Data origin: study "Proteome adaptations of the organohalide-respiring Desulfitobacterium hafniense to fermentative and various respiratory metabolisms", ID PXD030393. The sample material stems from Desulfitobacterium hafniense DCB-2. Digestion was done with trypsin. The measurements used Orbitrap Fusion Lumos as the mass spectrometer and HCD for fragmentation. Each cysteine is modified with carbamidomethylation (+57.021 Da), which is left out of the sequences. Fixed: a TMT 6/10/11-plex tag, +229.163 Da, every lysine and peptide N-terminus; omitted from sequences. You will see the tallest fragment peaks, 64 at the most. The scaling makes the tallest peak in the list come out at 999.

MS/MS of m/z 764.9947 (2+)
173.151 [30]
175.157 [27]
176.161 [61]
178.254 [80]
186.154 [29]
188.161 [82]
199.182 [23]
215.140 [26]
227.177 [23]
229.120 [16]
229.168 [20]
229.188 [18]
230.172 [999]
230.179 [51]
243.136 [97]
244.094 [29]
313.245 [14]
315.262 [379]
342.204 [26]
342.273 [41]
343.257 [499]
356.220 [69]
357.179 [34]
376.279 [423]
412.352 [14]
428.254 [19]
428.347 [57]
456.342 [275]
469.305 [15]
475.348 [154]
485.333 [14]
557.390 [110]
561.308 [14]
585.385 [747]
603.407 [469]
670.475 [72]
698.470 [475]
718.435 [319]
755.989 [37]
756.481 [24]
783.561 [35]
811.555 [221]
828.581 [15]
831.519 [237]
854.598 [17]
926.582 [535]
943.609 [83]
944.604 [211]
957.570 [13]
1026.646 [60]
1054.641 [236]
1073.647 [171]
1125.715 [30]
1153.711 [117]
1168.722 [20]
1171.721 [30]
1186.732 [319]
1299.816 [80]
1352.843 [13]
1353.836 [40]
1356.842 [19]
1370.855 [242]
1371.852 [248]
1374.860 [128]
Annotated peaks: internal-LI-CO = 199.182, internal-LE-CO = 215.140, internal-LI = 227.177, internal-ID = 229.120, cleaved tag = 230.172, internal-LE = 243.136, internal-DQ = 244.094, a1 = 315.262, internal-LID = 342.204, b1 = 343.257, internal-LEL = 356.220, internal-IDQ = 357.179, y1 = 376.279, a2 = 428.347, b2 = 456.342, internal-LELI = 469.305, y2 = 475.348, a3 = 557.390, b3 = 585.385, y3 = 603.407, a4 = 670.475, b4 = 698.470, y4 = 718.435, parent-H2O²⁺ = 755.989, parent-NH3²⁺ = 756.481, a5 = 783.561, b5 = 811.555, y5 = 831.519, b6 = 926.582, y6 = 944.604, a7 = 1026.646, b7 = 1054.641, y7 = 1073.647, a8 = 1125.715, b8 = 1153.711, y8-H2O = 1168.722, y8 = 1186.732
Leading candidate: ILELIDQVK
Match confidence: 0.99
Modifications: only the fixed ones
Elemental formula: C65[13C]8H127N13[15N]2O19
Calculated monoisotopic mass: 1527.9642 Da
Cleavages seen: 8 of 8
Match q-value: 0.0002
Species: Desulfitobacterium hafniense
Neutral mass: 1527.975 Da
Residues the ladder does not order: none